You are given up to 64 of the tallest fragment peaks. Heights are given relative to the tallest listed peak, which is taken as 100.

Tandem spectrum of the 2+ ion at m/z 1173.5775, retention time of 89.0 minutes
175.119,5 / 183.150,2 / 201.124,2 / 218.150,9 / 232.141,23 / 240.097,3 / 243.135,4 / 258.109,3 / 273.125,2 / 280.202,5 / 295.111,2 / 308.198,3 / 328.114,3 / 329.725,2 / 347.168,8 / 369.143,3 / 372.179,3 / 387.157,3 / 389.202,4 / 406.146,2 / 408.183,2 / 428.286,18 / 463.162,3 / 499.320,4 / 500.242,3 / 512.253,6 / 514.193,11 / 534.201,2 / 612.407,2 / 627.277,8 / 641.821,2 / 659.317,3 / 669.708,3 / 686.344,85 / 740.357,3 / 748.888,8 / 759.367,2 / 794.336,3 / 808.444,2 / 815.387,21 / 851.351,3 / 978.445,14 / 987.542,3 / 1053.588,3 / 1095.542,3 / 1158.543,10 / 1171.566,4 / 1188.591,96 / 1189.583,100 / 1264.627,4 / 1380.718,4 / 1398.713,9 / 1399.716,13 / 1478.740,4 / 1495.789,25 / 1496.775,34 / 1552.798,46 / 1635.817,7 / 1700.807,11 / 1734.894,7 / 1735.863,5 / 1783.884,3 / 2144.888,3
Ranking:
1. IEEQFM[+15.9949]GPPIPLYEPLEDGR [high]
PTMs: oxidation on M6
Monoisotopic mass: 2345.1249 Da
Mass error: +6.6 ppm
Share of listed intensity explained: 57%
Backbone bonds with an ion: 13 of 19
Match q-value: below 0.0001
Taxon: Sordaria macrospora
Observed mass: 2345.140 Da
Order not fixed by the main ion series: I1-E2, F5-M6, P9-I10, P11-L12, P15-E17
Labelled peaks:
175.119,5 = y1+ / 183.150,2 = ? / 201.124,2 = ? / 218.150,9 = ? / 232.141,23 = y2+ / 240.097,3 = internal EQ-H2O / 243.135,4 = b2+ / 258.109,3 = internal EQ / 273.125,2 = ? / 280.202,5 = ? / 295.111,2 = internal FM[+15.9949] / 308.198,3 = internal PPI / 328.114,3 = ? / 329.725,2 = ? / 347.168,8 = y3+ / 369.143,3 = ? / 372.179,3 = b3+ / 387.157,3 = ? / 389.202,4 = ? / 406.146,2 = ? / 408.183,2 = ? / 428.286,18 = ? / 463.162,3 = ? / 499.320,4 = ? / 500.242,3 = b4+ / 512.253,6 = ? / 514.193,11 = ? / 534.201,2 = ? / 612.407,2 = ? / 627.277,8 = ? / 641.821,2 = ? / 659.317,3 = ? / 669.708,3 = ? / 686.344,85 = y6+ / 740.357,3 = ? / 748.888,8 = ? / 759.367,2 = ? / 794.336,3 = b6+ / 808.444,2 = ? / 815.387,21 = y7+ / 851.351,3 = b7+ / 978.445,14 = y8+ / 987.542,3 = ? / 1053.588,3 = ? / 1095.542,3 = ? / 1158.543,10 = b10+ / 1171.566,4 = y10-NH3+ / 1188.591,96 = y10+ / 1189.583,100 = ? / 1264.627,4 = ? / 1380.718,4 = y12-H2O+ / 1398.713,9 = y12+ / 1399.716,13 = y12+ isotope / 1478.740,4 = y13-NH3+ / 1495.789,25 = y13+ / 1496.775,34 = ? / 1552.798,46 = y14+ / 1635.817,7 = ? / 1700.807,11 = ? / 1734.894,7 = ? / 1735.863,5 = ? / 1783.884,3 = ? / 2144.888,3 = ?

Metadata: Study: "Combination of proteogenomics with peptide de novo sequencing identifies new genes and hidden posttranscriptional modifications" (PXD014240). Sample from Sordaria macrospora. Experimental condition: strain: R19027 (wild type); genotype: wild type; genome: PRJNA391581; material: mycelium; time: 7 days; medium: BMM liquid medium; method: trypsin digestion, pH 8. For digestion, trypsin was used.